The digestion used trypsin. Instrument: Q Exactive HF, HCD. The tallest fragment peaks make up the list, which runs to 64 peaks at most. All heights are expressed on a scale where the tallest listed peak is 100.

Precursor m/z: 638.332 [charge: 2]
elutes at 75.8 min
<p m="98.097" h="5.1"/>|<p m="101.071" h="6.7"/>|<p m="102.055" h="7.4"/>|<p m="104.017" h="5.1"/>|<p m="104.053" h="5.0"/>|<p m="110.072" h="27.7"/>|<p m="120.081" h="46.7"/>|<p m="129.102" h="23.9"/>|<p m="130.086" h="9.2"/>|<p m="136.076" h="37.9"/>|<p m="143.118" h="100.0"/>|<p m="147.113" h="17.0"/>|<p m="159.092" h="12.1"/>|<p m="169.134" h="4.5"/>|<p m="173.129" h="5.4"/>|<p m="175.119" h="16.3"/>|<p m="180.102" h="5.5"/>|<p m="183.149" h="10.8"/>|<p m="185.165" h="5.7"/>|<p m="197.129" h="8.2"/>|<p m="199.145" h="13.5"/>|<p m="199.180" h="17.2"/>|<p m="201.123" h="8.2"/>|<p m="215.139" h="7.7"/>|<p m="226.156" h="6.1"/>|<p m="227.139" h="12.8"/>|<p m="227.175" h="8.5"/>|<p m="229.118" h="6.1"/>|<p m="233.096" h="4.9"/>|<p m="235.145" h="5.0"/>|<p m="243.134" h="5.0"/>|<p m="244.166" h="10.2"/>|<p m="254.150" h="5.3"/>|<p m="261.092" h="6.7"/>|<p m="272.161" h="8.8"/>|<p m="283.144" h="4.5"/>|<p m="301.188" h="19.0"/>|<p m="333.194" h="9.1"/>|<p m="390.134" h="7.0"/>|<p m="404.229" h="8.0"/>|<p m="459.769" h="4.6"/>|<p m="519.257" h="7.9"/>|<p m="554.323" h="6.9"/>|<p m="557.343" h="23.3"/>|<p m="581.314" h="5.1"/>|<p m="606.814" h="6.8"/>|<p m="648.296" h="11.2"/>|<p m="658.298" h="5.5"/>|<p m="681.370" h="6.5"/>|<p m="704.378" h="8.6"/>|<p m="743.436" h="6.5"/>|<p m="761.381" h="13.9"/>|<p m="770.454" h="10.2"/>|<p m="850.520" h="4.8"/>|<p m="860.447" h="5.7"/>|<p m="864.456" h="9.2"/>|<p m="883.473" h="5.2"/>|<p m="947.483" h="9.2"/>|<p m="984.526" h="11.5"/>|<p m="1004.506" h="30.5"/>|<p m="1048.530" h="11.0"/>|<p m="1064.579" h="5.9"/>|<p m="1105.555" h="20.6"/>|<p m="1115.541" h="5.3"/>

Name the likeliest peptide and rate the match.
(+57.02)-LTGSVLEDAWK [fairly high, 85%]

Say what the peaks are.
143.12 (a1); 1004.51 (y9); 129.10 (y1-H2O); 1105.56 (y10); 301.19 (a3); 147.11 (y1); 761.38 (y6); 159.09 (Imm-W); 648.30 (y5); 244.17 (a2); 947.48 (y8); 130.09 (y1-NH3); 333.19 (y2); 272.16 (b2); 404.23 (y3); 519.26 (y4); 102.06 (Imm-E); 860.45 (y7); 254.15 (b2-H2O)

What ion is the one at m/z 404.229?
The peak at m/z 404.229 belongs to y3, i.e. the last 3 residues (AWK), charge 1+.

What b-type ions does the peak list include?
b2.